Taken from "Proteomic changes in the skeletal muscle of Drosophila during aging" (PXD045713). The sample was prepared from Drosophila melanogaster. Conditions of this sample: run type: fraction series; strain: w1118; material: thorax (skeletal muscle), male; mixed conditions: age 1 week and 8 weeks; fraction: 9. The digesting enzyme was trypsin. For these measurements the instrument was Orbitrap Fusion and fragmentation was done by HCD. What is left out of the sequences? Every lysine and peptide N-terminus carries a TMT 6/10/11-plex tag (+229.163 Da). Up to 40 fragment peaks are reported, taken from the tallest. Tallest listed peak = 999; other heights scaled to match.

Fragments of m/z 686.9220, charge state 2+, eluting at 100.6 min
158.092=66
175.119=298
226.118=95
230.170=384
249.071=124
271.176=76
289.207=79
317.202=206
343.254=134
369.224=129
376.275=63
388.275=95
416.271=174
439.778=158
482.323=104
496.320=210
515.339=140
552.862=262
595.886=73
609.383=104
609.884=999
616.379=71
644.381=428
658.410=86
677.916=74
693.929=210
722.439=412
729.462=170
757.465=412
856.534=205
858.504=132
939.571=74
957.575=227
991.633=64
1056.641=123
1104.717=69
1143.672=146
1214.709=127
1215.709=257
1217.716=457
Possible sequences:
  SVVELVTQLR [confident]
Modifications: only the fixed ones
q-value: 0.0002
Source protein: AT07710p (Dmel\CG7910, Q9VHW0)
Position in protein: 45-54
Taxon: Drosophila melanogaster
Neutral mass: 1371.829 Da
Residues the ladder does not order: Q8-L9
Peaks accounted for: 158.092 y1-NH3 | 175.119 y1 | 230.170 intact tag | 271.176 y2-NH3 | 289.207 a1 | 317.202 b1 | 388.275 a2 | 416.271 b2 | 515.339 b3 | 616.379 y5 | 644.381 b4 | 677.916 prec-H2O++ | 729.462 y6 | 757.465 b5 | 856.534 b6 | 858.504 y7 | 939.571 b7-H2O | 957.575 b7 | 1056.641 y9